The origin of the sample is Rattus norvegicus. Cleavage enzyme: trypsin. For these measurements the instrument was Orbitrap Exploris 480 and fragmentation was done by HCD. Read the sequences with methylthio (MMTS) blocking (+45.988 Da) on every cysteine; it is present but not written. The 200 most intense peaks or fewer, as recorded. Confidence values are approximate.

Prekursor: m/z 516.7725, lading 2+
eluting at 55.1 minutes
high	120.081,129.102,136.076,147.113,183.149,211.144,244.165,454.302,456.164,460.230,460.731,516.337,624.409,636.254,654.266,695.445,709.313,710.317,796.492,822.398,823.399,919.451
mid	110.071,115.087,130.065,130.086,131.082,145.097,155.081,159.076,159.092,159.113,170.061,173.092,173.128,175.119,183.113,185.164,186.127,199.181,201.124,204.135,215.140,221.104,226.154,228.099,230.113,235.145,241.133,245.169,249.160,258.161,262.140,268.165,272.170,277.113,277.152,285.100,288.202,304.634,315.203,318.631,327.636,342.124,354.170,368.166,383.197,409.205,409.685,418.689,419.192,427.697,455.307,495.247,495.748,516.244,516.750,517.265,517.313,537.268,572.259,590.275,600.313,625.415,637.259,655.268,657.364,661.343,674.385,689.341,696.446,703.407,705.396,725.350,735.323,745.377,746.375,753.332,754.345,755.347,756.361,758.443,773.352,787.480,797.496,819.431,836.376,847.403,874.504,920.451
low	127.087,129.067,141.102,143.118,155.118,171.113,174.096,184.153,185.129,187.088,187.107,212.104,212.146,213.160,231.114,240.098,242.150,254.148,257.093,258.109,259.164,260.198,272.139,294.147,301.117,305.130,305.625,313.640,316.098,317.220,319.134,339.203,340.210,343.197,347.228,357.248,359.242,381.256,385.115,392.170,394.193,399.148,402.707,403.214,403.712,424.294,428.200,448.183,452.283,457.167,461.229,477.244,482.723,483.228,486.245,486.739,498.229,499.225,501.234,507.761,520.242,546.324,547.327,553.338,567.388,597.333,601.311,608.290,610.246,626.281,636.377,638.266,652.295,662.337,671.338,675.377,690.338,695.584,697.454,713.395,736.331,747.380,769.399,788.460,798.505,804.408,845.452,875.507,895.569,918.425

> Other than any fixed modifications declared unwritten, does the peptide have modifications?
No, none.

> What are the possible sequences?
LPIGDQFDK
How sure: 0.99
Could also be: none

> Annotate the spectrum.
147.113: y1
262.140: y2
409.205: y3
537.268: y4
652.295: y5
709.313: y6
822.398: y7
919.451: y8
460.230: y8^2
211.144: b2
129.102: y1-H2O
130.086: y1-NH3
520.242: y4-NH3
183.149: a2
268.165: PIG internal
448.183: GDQF internal
120.081: imm F
184.153: a2 iso1
212.146: b2 iso1
460.731: y8^2 iso1
461.229: y8^2 iso2
710.317: y6 iso1
823.399: y7 iso1
920.451: y8 iso1
Likely interfering peptide: M(ox)HGGGPTVTAGLPLPK (3+, m/z 516.95): y2 244.165, b2 285.100, b3 342.124, y3 357.248, y4 454.302, b5 456.164, y5 567.388, y6 624.409, b7 654.266, y7 695.445, b8 753.332, y8 796.492